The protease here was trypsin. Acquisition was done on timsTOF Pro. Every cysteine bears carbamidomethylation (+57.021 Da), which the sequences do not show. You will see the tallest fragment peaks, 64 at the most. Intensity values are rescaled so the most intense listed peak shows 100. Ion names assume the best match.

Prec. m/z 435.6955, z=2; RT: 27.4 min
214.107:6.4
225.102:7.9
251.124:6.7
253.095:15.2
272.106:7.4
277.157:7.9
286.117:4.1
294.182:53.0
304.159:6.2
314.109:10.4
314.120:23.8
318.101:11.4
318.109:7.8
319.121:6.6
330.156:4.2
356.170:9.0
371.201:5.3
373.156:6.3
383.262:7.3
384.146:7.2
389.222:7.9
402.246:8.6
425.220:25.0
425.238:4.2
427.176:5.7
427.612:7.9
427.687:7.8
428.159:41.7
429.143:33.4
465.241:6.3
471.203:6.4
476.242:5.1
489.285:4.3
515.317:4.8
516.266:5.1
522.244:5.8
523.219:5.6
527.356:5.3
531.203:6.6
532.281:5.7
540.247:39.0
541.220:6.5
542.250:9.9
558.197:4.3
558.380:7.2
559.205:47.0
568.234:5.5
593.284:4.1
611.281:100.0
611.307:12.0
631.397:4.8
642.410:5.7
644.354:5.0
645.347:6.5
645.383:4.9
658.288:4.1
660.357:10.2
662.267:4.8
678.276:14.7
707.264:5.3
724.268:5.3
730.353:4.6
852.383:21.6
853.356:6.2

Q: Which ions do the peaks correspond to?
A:
y2: 294.182
y3: 425.220
y4: 540.247
y5: 611.281
b6: 724.268
y2-NH3: 277.157
y4-H2O: 522.244
y4-NH3: 523.219
b3-NH3: 314.120
b4-H2O: 428.159
b4-NH3: 429.143
b5-H2O: 559.205
parent-NH3++: 427.176
internal MAD: 318.109

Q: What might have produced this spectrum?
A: QMADMFK (99%)

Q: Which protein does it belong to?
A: Signal recognition particle protein (srp, A0A0H3CCF4), residues 423 to 429.

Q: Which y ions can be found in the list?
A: y2, y3, y4 and y5.

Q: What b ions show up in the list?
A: b6.

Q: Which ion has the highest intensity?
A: The peak at m/z 611.281 comes from y5, that is, the last 5 residues (ADMFK), charge 1+.